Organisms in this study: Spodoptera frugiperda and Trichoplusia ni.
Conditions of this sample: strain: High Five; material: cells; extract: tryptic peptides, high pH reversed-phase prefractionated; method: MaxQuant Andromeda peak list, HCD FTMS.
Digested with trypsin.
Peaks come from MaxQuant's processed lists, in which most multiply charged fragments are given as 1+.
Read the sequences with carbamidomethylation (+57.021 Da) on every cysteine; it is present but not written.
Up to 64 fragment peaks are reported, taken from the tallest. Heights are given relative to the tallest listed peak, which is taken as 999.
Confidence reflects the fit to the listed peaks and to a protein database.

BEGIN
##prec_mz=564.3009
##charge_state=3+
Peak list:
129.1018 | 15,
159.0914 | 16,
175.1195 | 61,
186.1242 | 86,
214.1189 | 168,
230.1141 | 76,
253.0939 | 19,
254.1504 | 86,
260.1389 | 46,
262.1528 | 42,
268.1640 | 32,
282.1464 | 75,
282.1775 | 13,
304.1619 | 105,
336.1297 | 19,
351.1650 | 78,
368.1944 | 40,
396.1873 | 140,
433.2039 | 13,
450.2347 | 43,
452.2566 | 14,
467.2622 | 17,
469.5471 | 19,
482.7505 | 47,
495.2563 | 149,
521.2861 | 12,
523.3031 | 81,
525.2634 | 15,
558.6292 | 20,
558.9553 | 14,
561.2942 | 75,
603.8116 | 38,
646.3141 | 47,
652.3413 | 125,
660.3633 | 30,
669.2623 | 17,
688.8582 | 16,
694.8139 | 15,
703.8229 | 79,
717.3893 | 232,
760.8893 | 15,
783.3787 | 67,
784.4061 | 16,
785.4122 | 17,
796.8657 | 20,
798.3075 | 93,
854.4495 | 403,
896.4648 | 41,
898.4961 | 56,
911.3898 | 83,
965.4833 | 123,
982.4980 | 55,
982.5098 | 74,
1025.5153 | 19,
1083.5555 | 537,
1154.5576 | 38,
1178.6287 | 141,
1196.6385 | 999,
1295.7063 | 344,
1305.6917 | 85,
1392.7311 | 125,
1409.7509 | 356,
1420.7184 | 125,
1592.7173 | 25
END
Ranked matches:
#1 [Gln->pyro-Glu]-QAVNVLTQHGVKEER (99%)
PTMs: cyclisation to pyroglutamate on the N-terminus
Theoretical neutral mass: 1689.8798 Da
Precursor error: +0.6 ppm
Bonds covered: 12 of 14
Order not shown by the fragments: Q1-V3
Ions assigned: 175.1195 [y1] | 304.1619 [y2] | 433.2039 [y3] | 561.2942 [y4] | 660.3633 [y5] | 717.3893 [y6] | 854.4495 [y7] | 982.5098 [y8] | 1083.5555 [y9] | 1196.6385 [y10] | 1295.7063 [y11] | 1409.7509 [y12] | 282.1464 [b3] | 396.1873 [b4] | 495.2563 [b5] | 965.4833 [y8-NH3] | 482.7505 [y8-H2O++] | 1178.6287 [y10-H2O] | 1392.7311 [y12-NH3] | 254.1504 [a3] | 368.1944 [a4] | 467.2622 [a5] | 558.6292 [parent-NH3+++] | 186.1242 [internal VN-CO] | 214.1189 [internal VN] | 230.1141 [internal TQ]